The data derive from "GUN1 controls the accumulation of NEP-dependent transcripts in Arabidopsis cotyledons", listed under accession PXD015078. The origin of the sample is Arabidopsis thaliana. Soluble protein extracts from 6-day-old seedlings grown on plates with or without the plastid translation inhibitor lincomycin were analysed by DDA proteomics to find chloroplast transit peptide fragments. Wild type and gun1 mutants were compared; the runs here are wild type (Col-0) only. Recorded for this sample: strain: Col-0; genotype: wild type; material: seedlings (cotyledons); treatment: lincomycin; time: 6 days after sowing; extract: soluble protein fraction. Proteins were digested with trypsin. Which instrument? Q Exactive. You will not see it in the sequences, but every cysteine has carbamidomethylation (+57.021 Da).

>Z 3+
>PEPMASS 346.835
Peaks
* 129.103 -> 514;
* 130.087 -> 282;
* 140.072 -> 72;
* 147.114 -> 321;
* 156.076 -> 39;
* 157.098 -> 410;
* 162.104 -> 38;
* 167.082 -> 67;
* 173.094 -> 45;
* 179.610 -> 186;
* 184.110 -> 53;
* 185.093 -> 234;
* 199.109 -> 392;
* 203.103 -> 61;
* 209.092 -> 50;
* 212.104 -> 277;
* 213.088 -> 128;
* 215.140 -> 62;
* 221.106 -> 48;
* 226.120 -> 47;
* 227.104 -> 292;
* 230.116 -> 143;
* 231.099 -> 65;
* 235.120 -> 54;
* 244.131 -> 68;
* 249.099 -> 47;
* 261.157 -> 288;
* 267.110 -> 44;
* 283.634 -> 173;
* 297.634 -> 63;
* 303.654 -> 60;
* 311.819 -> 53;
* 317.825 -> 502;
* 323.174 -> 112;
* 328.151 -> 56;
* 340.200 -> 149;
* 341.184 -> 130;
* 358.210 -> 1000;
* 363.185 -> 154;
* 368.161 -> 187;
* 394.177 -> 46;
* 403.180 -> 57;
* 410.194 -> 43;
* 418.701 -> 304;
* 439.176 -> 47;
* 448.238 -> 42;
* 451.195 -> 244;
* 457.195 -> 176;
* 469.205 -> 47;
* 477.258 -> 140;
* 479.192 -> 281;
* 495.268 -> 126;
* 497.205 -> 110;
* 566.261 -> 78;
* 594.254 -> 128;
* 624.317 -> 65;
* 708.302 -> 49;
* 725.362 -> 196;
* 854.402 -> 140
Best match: SPETEHPNK
ID confidence: 0.99
Chemical formula: C43H67N13O17 | Calculated mass: 1037.4778 Da | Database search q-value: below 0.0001 | Protein match: Probable cinnamyl alcohol dehydrogenase 9 (CAD9, P42734) | Protein positions: 4-12 | Species: Arabidopsis thaliana | Observed mass: 1037.483 Da | Residues the ladder does not order: none
Peak labels:
129.103 → y1-H2O
130.087 → y1-NH3
147.114 → y1
157.098 → a2
167.082 → b2-H2O
179.610 → y3^2+
184.110 → internal PN-CO
185.093 → b2
199.109 → internal PE-CO
203.103 → internal ET-CO
209.092 → internal PE-H2O
212.104 → internal PN
213.088 → internal ET-H2O
227.104 → internal PE
231.099 → internal ET
235.120 → internal HP
244.131 → y2-NH3
249.099 → internal EH-H2O
261.157 → y2
267.110 → internal EH
303.654 → y5-H2O^2+
317.825 → y8^3+
328.151 → internal PET
340.200 → y3-H2O
341.184 → y3-NH3
358.210 → y3
363.185 → y6^2+
368.161 → internal TEH
418.701 → y7-H2O^2+
457.195 → internal PETE
477.258 → y4-H2O
495.268 → y4
497.205 → internal ETEH
594.254 → internal PETEH
624.317 → y5
725.362 → y6
854.402 → y7